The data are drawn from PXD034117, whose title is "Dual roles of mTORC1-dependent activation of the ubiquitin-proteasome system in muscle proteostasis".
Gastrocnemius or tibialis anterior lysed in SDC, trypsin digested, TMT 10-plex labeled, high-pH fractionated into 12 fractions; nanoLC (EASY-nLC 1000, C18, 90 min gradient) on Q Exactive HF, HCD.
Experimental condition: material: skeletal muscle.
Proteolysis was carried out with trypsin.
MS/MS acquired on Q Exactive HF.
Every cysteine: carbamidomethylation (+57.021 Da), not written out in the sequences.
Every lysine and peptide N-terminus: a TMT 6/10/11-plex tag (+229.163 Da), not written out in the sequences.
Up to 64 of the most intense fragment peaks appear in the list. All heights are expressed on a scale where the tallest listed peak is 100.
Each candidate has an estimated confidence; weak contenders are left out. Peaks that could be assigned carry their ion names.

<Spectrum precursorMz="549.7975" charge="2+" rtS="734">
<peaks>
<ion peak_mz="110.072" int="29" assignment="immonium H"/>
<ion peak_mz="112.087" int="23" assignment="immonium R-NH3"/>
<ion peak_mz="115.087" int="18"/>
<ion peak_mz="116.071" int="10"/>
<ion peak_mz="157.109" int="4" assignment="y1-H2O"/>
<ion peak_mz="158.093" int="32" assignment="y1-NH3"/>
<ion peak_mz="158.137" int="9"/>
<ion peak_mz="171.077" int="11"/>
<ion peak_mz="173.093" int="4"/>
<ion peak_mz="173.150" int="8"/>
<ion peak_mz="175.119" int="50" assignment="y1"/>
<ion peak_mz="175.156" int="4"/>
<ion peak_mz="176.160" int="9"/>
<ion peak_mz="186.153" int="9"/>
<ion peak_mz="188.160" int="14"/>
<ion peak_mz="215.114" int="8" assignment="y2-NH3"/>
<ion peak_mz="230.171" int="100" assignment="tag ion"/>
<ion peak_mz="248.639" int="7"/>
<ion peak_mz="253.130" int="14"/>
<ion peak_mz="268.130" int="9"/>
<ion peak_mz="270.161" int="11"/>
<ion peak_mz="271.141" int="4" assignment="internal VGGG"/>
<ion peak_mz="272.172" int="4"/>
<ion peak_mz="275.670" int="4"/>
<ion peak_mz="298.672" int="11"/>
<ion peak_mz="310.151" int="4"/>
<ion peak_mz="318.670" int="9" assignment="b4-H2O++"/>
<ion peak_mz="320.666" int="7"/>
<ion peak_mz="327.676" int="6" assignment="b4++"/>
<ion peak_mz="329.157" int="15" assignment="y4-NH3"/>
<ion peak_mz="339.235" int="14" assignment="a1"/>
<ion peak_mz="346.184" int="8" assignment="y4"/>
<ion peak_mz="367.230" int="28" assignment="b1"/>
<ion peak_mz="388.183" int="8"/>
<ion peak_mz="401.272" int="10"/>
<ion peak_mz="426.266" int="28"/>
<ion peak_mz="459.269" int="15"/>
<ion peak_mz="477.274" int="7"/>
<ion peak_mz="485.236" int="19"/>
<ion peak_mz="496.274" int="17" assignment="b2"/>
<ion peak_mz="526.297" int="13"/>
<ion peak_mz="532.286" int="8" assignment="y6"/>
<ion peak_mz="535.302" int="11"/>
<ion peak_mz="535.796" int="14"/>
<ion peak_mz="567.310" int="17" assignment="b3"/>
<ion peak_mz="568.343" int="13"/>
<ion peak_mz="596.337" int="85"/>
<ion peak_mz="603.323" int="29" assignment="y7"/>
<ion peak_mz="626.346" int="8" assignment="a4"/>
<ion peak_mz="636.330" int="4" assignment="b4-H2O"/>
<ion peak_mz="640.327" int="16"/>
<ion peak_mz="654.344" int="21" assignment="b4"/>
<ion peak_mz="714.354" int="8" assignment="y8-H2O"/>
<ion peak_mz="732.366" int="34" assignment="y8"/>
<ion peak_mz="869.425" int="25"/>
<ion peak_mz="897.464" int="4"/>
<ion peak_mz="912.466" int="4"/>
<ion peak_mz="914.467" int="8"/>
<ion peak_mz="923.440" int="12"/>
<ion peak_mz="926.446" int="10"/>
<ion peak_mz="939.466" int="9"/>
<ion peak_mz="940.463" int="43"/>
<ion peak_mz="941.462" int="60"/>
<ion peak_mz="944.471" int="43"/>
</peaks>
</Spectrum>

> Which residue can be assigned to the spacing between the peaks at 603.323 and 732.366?
They sit 129.043 apart, and that matches glutamate (E) (residue mass 129.043).

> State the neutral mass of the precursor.
Take the m/z, subtract 1.00728, multiply what remains by 2, and you get 1097.580 Da.

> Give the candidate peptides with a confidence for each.
HEASVGGGR
Assignment confidence: 0.99
Other possibilities: none in contention